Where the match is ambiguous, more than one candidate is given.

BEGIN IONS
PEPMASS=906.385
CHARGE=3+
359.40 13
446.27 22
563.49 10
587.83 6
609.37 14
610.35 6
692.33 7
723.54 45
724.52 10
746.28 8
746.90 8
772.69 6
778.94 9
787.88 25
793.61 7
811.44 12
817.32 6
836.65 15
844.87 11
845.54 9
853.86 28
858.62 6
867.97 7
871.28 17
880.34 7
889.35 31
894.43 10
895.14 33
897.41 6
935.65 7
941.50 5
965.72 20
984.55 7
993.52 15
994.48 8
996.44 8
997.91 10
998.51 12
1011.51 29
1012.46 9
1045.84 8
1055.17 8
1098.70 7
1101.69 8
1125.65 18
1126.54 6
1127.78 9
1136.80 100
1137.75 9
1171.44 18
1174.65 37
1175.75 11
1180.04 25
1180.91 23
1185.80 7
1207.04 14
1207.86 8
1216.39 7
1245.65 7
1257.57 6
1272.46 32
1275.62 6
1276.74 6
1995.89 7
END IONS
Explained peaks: 359.40 -> y3 +AIR; 609.37 -> y5 +YS; 723.54 -> y6 +N; 836.65 -> y7 +I; 965.72 -> y8 +E; 1125.65 -> y9 +C(cam); 563.49 -> y9(2+); 772.69 -> y13(2+); 853.86 -> y14(2+) +Y; 811.44 -> b6; 1011.51 -> b8 +SL; 1174.65 -> b9 +Y; 587.83 -> b9(2+); 1275.62 -> b10 +T; 746.28 -> b12(2+) +DT; 941.50 -> b15(2+) +TC(cam)E; 997.91 -> b16(2+) +I; 1055.17 -> b17(2+) +N; 1136.80 -> b18(2+) +Y; 1180.04 -> b19(2+) +S; 1272.46 -> b21(2+) +AI; 880.34 -> b7-H2O; 993.52 -> b8-H2O; 1257.57 -> b10-H2O; 787.88 -> b13-H2O(2+); 867.97 -> b14-H2O(2+); 1127.78 -> b18-H2O(2+); 1171.44 -> b19-H2O(2+) or b19-NH3(2+); 610.35 -> y5 M+1; 724.52 -> y6 M+1; 1012.46 -> b8 M+1; 1126.54 -> y9 M+1; 1175.75 -> b9 M+1; 1276.74 -> b10 M+1
Leading candidate: (-nh3)-C(cam)HC(cam)NQQSLYTDTTC(cam)EINYSAIR [0.99]
Modifications: ammonia loss on the N-terminus, carbamidomethylation on C1, carbamidomethylation on C3 and carbamidomethylation on C14; Bonds covered: 13 of 21; From protein: Integrin beta-4 (Itgb4, A2A863); Taxon: Mus musculus; Residues whose order the peaks leave open: C1-Q6, S7-L8, D11-T12, A20-I21

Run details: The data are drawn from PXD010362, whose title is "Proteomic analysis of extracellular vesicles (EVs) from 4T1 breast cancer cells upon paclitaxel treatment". The origin of the sample is Mus musculus. Experimental condition: strain: 4T1; material: extracellular vesicles; treatment: vehicle (cremophor); time: 72 h; medium: EV-depleted medium with 5% FBS. Acquired on LTQ Orbitrap Elite. Fragment m/z values are accurate only to about 0.5.